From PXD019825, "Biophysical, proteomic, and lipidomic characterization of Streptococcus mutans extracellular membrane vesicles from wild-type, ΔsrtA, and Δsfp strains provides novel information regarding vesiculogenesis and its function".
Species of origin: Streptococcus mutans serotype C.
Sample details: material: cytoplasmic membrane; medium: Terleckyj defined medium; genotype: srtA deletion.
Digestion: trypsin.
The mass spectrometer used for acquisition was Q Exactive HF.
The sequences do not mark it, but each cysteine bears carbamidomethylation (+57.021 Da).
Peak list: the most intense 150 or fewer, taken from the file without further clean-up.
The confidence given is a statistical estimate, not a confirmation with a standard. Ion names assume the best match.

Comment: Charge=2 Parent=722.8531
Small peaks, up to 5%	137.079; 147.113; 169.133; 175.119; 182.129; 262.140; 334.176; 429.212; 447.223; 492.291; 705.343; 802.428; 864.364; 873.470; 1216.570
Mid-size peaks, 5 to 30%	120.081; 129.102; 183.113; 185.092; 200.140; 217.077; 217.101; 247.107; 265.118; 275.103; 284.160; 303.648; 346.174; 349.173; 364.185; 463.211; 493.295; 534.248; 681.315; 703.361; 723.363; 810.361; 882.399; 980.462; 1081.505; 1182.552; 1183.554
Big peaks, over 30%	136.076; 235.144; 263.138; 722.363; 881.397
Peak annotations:
mz,ion
147.113,y1
262.140,y2
349.173,y3
463.211,y4
534.248,y5
681.315,y6
810.361,y7
881.397,y8
980.462,y9
1081.505,y10
1182.552,y11
263.138,b2
364.185,b3
129.102,y1-H2O
864.364,y8-NH3
346.174,b3-H2O
447.223,b4-H2O
235.144,a2
120.081,imm. F
136.076,imm. Y
137.079,imm. Y 13C
882.399,y8 13C
1183.554,y11 13C
Ranked matches: {"YVTTVAEFANSDK": "almost certain, 99%"}
Molecular formula: C64H97N15O23
Calculated monoisotopic mass: 1443.6882 Da
Error: +2.4 ppm
Bond coverage: 11 of 12
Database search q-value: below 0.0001
Protein match: Trypsin-like peptidase domain-containing protein (IGS65_007600, A0AAX1K1I7)
Residues: 167-179
Organism: Streptococcus mutans
Order not fixed by the main ion series: Y1-V2